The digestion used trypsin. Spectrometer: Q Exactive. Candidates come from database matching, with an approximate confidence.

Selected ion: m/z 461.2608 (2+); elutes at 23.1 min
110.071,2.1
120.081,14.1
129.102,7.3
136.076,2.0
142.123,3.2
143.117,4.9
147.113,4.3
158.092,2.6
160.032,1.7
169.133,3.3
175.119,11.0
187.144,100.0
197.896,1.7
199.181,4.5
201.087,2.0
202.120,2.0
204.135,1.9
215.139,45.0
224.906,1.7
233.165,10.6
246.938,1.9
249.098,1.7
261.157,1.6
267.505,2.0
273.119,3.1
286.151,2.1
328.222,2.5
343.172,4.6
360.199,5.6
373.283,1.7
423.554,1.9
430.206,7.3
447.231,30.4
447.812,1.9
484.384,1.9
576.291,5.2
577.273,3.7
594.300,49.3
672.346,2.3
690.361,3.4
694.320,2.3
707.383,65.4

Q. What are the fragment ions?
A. 175.12 y1 +R; 360.20 y3 +GQ; 447.23 y4 +S; 594.30 y5 +F; 707.38 y6 +L; 215.14 b2 +TL; 328.22 b3 +L; 158.09 y1-NH3; 286.15 y2-NH3; 343.17 y3-NH3; 430.21 y4-NH3; 576.29 y5-H2O; 577.27 y5-NH3; 690.36 y6-NH3; 187.14 a2; 273.12 internal-SGQ; 120.08 F immonium

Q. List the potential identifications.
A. TLLFSGQR (99%)

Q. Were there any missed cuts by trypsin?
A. No.